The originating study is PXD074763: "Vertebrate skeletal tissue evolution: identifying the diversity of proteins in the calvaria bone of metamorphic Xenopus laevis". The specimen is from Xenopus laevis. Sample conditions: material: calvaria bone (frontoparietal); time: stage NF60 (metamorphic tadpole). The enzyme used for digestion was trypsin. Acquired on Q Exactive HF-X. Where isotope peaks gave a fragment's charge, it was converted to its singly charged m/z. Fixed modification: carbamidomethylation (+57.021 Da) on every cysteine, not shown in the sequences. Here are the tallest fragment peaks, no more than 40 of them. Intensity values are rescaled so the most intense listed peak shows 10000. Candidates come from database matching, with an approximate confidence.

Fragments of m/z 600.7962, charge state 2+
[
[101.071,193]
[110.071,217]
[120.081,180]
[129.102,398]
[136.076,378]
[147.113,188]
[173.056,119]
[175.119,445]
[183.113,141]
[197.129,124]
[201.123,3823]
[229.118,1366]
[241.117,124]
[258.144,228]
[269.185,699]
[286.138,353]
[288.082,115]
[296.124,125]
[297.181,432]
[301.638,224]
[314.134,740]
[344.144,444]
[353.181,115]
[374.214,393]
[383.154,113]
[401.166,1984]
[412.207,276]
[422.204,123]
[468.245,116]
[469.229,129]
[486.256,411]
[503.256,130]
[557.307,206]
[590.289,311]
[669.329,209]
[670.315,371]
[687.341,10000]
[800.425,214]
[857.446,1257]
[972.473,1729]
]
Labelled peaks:
y1 +R	175.119
y3 +AQ	374.214
y4 +E	503.256
y5 +S	590.289
y6 +P	687.341
y7 +L	800.425
y8 +G	857.446
y9 +N[+0.9840]	972.473
b2 +DI	229.118
b3 +N[+0.9840]	344.144
b4 +G	401.166
y6-H2O	669.329
y6-NH3	670.315
b4-H2O	383.154
a2	201.123
internal N[+0.9840]G	173.056
internal IN[+0.9840]G	286.138
internal PSE-H2O	296.124
internal PSE	314.134
imm. Q	101.071
Leading candidate: DIN[+0.9840]GLPSEAQR (prob. 0.99)
Chemical formula: C49H81N15O20
Monoisotopic mass: 1199.5782 Da
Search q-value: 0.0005
From protein: Rbp4-prov protein (rbp4.S, Q7ZXN8)
Location: 160-170